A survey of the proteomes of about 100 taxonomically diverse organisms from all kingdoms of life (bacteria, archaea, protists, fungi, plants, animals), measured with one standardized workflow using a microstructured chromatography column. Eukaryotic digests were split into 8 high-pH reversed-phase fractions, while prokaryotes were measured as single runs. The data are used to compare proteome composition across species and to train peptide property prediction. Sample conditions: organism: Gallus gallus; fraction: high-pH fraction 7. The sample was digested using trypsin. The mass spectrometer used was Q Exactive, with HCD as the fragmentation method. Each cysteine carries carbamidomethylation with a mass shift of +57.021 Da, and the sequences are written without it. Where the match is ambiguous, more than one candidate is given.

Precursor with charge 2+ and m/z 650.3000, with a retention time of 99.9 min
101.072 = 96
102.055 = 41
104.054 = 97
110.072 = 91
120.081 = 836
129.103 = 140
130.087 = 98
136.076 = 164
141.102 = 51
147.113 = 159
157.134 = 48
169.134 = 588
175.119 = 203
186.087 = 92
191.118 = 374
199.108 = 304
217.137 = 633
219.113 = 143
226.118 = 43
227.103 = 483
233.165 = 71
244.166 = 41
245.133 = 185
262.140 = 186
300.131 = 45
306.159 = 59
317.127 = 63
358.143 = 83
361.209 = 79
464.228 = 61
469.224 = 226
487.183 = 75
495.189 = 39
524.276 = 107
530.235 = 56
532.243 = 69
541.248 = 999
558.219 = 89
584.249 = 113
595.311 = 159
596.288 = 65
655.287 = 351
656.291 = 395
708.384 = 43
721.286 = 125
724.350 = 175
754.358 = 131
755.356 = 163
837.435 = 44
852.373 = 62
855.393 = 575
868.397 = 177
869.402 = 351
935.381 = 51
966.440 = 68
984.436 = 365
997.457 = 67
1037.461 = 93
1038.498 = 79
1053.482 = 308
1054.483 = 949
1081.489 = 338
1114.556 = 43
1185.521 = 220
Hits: {"FAPEMEAYVDK": 0.99}
Molecular formula: C59H86N12O19S
Theoretical neutral mass: 1298.5853 Da
Intensity explained: 43%
Organism: Gallus gallus
Residues the ladder does not order: F1-A2
Fragment ions: y1 = 147.113; y2 = 262.140; y3 = 361.209; y4 = 524.276; y5 = 595.311; y6 = 724.350; y7 = 855.393; y8 = 984.436; y9 = 1081.489; y9(2+) = 541.248; b2 = 219.113; y1-18 = 129.103; y1-17 = 130.087; y9-18(2+) = 532.243; a2 = 191.118; internal-PEM = 358.143; internal-PEME = 487.183; internal-MEAY = 495.189; internal-PEMEAY = 721.286; imm. E = 102.055; imm. M = 104.054; imm. F = 120.081; imm. Y = 136.076